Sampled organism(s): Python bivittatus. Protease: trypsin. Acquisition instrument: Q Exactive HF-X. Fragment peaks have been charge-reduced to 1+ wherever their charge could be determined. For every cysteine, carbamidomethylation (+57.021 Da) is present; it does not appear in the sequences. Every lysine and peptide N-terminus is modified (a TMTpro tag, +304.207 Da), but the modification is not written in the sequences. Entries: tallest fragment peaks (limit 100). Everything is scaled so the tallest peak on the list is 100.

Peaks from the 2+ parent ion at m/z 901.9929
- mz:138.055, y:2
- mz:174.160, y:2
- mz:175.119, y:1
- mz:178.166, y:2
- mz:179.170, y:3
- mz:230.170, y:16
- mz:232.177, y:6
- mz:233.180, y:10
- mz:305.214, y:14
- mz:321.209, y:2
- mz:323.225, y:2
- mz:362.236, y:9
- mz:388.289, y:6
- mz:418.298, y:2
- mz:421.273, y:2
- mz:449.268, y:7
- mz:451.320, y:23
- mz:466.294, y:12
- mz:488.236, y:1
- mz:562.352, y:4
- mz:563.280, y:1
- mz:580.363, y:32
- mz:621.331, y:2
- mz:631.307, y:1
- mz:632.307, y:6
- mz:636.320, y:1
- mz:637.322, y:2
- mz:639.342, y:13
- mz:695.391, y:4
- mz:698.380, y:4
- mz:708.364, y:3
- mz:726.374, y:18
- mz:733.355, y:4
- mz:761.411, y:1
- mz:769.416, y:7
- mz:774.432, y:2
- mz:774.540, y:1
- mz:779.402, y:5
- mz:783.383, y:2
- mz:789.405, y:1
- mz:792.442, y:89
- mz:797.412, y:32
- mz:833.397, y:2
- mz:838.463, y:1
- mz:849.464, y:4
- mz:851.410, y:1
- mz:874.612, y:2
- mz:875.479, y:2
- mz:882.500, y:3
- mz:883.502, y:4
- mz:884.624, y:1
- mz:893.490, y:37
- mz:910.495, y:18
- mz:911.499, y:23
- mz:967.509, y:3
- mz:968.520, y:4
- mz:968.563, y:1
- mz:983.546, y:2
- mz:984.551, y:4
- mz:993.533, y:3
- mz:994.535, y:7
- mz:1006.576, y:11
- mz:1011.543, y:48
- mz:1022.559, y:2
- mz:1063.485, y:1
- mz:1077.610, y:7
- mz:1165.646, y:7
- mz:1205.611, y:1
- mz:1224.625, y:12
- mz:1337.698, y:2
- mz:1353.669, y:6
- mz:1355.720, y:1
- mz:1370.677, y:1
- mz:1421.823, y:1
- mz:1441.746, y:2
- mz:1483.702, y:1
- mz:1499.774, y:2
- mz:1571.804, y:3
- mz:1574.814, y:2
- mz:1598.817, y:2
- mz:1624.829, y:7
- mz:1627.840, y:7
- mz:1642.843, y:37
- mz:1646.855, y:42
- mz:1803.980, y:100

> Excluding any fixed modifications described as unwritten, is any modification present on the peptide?
Yes, the peptide has oxidation to kynurenine on W3.

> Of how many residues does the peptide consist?
Its length is 11 residues.

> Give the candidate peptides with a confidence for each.
GSW(+3.99)SALTPDEK
How sure: good

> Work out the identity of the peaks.
- y1, 451.320
- y2, 580.363
- y3, 695.391
- y4, 792.442
- y5, 893.490
- y6, 1006.576
- y7, 1077.610
- y10, 1441.746
- b1, 362.236
- b2, 449.268
- b3, 639.342
- b4, 726.374
- b5, 797.412
- b6, 910.495
- b7, 1011.543
- y2-H2O, 562.352
- y4-H2O, 774.432
- y5-H2O, 875.479
- y9-NH3, 1337.698
- b3-H2O, 621.331
- b4-H2O, 708.364
- b5-H2O, 779.402
- b7-H2O, 993.533
- b9-H2O, 1205.611
- a2, 421.273
- a4, 698.380
- a5, 769.416
- a6, 882.500
- a7, 983.546
- whole tag, 305.214

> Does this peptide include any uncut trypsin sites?
Count: 0.

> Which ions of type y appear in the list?
y1, y2, y3, y4, y5, y6, y7 and y10.

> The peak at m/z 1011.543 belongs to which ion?
m/z 1011.543 is b7: the first 7 residues (GSWSALT), charge 1+.

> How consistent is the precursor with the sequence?
Calculation gives m/z 901.9926, hence an error of +0.3 ppm.